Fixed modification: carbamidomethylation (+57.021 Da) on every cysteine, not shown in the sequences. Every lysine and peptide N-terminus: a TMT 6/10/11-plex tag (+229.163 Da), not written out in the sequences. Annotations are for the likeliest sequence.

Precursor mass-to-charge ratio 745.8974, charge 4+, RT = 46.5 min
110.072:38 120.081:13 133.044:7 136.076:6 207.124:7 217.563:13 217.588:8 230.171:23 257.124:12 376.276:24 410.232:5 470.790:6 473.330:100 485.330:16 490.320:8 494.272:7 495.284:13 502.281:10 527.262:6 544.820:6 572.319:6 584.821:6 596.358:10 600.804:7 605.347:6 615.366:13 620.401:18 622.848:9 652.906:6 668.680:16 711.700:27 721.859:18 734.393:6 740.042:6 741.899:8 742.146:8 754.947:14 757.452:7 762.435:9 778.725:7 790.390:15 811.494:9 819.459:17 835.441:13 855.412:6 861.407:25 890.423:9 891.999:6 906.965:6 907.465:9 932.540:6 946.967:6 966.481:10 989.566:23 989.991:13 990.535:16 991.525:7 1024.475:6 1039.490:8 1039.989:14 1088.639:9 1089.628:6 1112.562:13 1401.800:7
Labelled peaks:
110.072 Imm-H
120.081 Imm-F
133.044 Imm-C(cam)
230.171 whole tag
376.276 y1
473.330 y2
502.281 b3
527.262 y12 3+
584.821 y8 2+
615.366 b4
620.401 y3
721.859 y11 2+
757.452 y4
762.435 b5
790.390 y12 2+
819.459 b6
890.423 y14 2+
906.965 b16 2+
907.465 b16 2+ iso1
932.540 b7
946.967 y15 2+
989.566 b8
1088.639 b9
1112.562 b20 2+
1401.800 b12
Interpretation: SNAIFGLGVLAEHGGCPAQDHFPK [99%]
Theoretical neutral mass: 2979.5431 Da
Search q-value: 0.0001

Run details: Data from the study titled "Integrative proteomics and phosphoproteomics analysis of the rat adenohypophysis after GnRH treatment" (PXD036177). The sample originates from Rattus norvegicus. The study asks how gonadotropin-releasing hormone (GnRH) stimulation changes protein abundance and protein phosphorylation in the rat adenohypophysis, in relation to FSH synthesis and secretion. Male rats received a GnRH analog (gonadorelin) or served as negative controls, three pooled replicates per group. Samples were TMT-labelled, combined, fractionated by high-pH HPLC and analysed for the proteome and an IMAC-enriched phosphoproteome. Sample details: material: adenohypophysis; multiplexed conditions: negative control and GnRH (gonadorelin) treated. Digested with trypsin. MS2 spectra: HCD, acquired on Q Exactive HF.